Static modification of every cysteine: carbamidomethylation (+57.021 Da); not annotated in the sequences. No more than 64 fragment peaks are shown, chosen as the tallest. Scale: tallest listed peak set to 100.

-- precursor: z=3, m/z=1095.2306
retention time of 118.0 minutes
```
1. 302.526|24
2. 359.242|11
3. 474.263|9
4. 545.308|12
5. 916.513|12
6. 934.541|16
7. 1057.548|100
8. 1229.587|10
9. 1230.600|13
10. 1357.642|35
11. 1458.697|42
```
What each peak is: 359.242 [y3+], 474.263 [y4+], 545.308 [y5+], 916.513 [b9-H2O+], 934.541 [b9+], 1057.548 [y9+], 1229.587 [y11+], 1230.600 [y11+ iso1], 1357.642 [y13+], 1458.697 [y14+]
Putative peptide: GILHLIESAPAYGIYNLTGAGDPQTWADIAR
Match confidence: 0.90
Elemental formula: C149H227N39O45 | Mass error: +0.8 ppm | Cleavages seen: 8 of 30 | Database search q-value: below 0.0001

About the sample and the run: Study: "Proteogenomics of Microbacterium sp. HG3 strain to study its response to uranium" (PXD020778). Source organism: Microbacterium sp. Sample conditions: strain: HG3. The protease used was trypsin. Instrument = Q Exactive HF.